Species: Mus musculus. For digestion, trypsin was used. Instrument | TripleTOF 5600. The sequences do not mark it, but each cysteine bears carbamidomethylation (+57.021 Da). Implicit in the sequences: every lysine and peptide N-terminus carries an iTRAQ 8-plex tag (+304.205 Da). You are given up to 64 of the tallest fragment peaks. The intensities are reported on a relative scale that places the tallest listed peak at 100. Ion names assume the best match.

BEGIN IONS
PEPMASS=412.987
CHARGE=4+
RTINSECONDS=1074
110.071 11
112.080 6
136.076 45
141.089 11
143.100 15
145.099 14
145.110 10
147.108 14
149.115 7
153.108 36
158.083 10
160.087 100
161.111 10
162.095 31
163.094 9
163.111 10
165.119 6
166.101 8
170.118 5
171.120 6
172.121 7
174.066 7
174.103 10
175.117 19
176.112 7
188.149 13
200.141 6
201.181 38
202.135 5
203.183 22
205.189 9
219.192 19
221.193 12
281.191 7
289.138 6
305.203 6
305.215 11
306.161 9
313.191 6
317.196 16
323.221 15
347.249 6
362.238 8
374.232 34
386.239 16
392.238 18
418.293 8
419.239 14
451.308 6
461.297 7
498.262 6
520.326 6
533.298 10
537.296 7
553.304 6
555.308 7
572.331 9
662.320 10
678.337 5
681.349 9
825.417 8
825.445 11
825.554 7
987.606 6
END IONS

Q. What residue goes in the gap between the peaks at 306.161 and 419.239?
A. The difference is 113.078, which corresponds to leucine or isoleucine (L/I), residue mass 113.084.

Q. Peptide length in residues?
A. A total of 8 residues.

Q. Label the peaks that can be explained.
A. y1 at 175.117, y2 at 306.161, y3 at 419.239, y5 at 662.320, b1 at 392.238, b2 at 555.308, b3 at 987.606, y2-NH3 at 289.138, b2-H2O at 537.296, imm Y at 136.076

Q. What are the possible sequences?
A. SYKENIMR (0.99)